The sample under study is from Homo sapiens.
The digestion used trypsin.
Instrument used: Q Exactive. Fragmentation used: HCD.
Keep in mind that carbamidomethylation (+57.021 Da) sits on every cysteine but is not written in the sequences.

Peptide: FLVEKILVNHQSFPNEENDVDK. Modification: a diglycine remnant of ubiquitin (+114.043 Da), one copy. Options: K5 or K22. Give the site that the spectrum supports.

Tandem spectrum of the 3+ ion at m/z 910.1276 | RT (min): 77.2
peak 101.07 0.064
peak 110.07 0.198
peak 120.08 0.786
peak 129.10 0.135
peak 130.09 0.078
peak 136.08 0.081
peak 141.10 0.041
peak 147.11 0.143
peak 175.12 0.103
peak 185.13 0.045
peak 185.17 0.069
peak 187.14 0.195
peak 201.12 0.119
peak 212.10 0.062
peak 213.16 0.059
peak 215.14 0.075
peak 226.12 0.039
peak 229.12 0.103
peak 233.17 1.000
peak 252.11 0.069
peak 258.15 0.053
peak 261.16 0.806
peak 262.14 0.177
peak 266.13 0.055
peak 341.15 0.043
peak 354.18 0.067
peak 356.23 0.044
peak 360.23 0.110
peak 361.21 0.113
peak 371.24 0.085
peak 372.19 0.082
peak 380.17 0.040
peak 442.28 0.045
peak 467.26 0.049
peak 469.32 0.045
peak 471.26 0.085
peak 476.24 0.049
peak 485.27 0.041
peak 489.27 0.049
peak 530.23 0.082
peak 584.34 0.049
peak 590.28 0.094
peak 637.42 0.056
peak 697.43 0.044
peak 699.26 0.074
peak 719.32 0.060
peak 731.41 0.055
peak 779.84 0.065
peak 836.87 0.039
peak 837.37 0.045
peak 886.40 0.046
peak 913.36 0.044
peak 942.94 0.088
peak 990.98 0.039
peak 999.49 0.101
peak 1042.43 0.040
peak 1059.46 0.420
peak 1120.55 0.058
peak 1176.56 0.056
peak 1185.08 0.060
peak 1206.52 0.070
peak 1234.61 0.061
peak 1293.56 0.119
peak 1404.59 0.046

Ion evidence (y1 at 147.11, y2 at 262.14 and y9 at 1059.46) fits K5, not K22. K5 carries the modification: FLVEK[GG]ILVNHQSFPNEENDVDK.

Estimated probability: 99%
Explained peaks: 147.11 (y1 +K), 262.14 (y2 +D), 361.21 (y3 +V), 476.24 (y4 +D), 590.28 (y5 +N), 719.32 (y6 +E), 1059.46 (y9 +PNE), 530.23 (y9++), 1206.52 (y10 +F), 1293.56 (y11 +S), 779.84 (y13++ +HQ), 836.87 (y14++ +N), 886.40 (y15++ +V), 942.94 (y16++ +L), 999.49 (y17++ +I), 1120.55 (y18++ +K[GG]), 1185.08 (y19++ +E), 1234.61 (y20++ +V), 261.16 (b2 +FL), 360.23 (b3 +V), 489.27 (b4 +E), 731.41 (b5 +K[GG]), 129.10 (y1-H2O), 130.09 (y1-NH3), 1042.43 (y9-NH3), 1404.59 (y12-NH3), 990.98 (y17-NH3++), 1176.56 (y19-NH3++), 471.26 (b4-H2O), 233.17 (a2), 185.17 (internal LV-CO), 201.12 (internal VE-CO), 212.10 (internal PN), 213.16 (internal LV), 229.12 (internal VE), 252.11 (internal NH), 266.13 (internal HQ), 341.15 (internal PNE), 354.18 (internal EK[GG]-H2O), 356.23 (internal K[GG]I), 372.19 (internal EK[GG]), 380.17 (internal NHQ), 467.26 (internal EK[GG]I-H2O), 469.32 (internal K[GG]IL), 485.27 (internal EK[GG]I), 584.34 (internal LVEK[GG]), 699.26 (internal PNEEND), 101.07 (immonium Q), 110.07 (immonium H), 120.08 (immonium F), 837.37 (y14++ isotope)